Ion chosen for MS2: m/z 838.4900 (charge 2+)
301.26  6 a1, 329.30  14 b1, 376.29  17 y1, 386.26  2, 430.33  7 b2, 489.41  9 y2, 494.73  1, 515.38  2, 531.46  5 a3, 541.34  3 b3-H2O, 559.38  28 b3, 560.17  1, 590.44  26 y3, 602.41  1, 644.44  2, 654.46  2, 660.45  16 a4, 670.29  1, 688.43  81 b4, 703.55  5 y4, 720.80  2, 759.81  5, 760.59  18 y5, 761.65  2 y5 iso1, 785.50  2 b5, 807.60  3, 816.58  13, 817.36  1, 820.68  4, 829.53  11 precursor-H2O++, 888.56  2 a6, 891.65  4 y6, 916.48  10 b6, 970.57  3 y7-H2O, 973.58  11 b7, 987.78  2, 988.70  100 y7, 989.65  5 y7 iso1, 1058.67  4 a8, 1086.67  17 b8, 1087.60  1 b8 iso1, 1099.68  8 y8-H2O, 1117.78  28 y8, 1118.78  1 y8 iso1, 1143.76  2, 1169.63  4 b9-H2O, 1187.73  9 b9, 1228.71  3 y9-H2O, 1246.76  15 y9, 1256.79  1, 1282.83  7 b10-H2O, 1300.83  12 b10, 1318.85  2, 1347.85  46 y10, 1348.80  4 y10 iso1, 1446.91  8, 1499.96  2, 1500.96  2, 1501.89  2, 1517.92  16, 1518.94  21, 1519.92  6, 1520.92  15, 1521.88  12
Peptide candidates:
1. (+229.16)-VTEEPMGITLK(+229.16) | almost certain, 99%
Mods: a TMT 6/10/11-plex tag on the N-terminus and a TMT 6/10/11-plex tag on K11; Formula: C69[13C]8H132N14[15N]2O22S; Monoisotopic mass: 1674.9632 Da; Precursor mass error: +1.3 ppm; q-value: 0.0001; Source protein: 55 kDa erythrocyte membrane protein (MPP1, Q00013); Protein positions: 77-87; Taxon: Homo sapiens; Observed mass: 1674.965 Da; Order not shown by the fragments: none

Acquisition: The material is from Homo sapiens. Conditions of this sample: run type: fraction series; strain: Jurkat; material: cells; health: T-cell acute lymphoblastic leukemia cell line; time: 4 hours; tmt channels: vehicle (DMSO) x3, ALV1 1 µM, ALV2 1 µM; fraction: 12. Proteins were subjected to digestion with trypsin. Fragmentation by CID; spectra measured on Orbitrap Fusion Lumos. Expect fragment mass errors of up to 0.5 m/z.